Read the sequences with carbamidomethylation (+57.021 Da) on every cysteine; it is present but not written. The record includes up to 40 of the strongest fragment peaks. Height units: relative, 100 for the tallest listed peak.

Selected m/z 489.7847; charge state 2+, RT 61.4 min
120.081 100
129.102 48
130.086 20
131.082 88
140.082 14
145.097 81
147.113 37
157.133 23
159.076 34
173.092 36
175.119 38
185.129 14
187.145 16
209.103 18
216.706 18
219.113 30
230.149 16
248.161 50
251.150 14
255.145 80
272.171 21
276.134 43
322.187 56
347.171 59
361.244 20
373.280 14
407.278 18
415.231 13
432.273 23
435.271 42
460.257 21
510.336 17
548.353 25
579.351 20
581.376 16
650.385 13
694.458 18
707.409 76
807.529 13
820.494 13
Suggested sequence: SAIGAFALTK
How sure: very strong
Mods: none
Elemental formula: C45H75N11O13
Monoisotopic mass: 977.5546 Da
Intensity explained: 48%
Protein match: N-acetylglucosamine regulatory protein (nagC, B4ESI8)
Residues: 386-395
Taxon: Proteus mirabilis
Neutral mass: 977.555 Da
Annotated peaks: 120.081 (imm(F)), 129.102 (y1-18), 130.086 (y1-17), 131.082 (a2), 147.113 (y1), 159.076 (b2), 230.149 (y2-18), 248.161 (y2), 276.134 (internal GAF), 347.171 (internal GAFA), 361.244 (y3), 579.351 (y5), 650.385 (y6), 707.409 (y7), 820.494 (y8)

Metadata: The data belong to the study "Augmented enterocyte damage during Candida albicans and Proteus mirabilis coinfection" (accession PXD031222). The study covers Candida albicans and Proteus mirabilis HI4320. The sample: strain: HI4320; medium: KBM cell culture medium; treatment: none (unconditioned medium); time: 5 h. Enzymatic digestion was performed using trypsin. The instrument in this experiment was Q Exactive HF.